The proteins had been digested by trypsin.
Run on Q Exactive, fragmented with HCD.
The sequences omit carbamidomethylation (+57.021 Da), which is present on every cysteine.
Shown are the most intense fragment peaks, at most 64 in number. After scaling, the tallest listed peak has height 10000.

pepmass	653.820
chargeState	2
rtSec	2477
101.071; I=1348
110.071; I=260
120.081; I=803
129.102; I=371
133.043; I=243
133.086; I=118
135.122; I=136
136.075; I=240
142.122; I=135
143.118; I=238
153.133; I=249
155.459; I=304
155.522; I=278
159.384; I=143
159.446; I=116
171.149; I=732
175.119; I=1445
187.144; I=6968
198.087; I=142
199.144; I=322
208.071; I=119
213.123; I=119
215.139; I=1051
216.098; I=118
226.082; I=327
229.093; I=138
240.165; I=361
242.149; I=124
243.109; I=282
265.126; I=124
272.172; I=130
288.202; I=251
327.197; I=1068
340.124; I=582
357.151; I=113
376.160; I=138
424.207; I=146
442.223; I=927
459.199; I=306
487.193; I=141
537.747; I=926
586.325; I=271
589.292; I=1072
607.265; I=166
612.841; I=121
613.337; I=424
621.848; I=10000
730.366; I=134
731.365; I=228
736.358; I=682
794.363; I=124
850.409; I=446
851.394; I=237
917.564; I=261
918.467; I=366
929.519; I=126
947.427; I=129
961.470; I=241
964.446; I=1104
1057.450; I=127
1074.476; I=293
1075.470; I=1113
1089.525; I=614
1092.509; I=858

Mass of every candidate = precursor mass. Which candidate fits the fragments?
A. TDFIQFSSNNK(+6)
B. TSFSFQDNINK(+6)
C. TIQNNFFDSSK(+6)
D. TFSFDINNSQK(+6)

C
Counting the matched b and y ions gives 1 for A, 1 for B, 10 for C and 1 for D.

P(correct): 99%
Annotation: 153.133 [y1+]; 240.165 [y2+]; 327.197 [y3+]; 442.223 [y4+]; 589.292 [y5+]; 736.358 [y6+]; 850.409 [y7+]; 964.446 [y8+]; 1092.509 [y9+]; 215.139 [b2+]; 135.122 [y1-H2O+]; 947.427 [y8-NH3+]; 1075.470 [y9-NH3+]; 537.747 [y9-H2O++]; 187.144 [a2+]; 229.093 [int NN]; 242.149 [int IQ]; 243.109 [int QN]; 357.151 [int QNN]; 376.160 [int NNF]; 101.071 [immonium Q]; 120.081 [immonium F]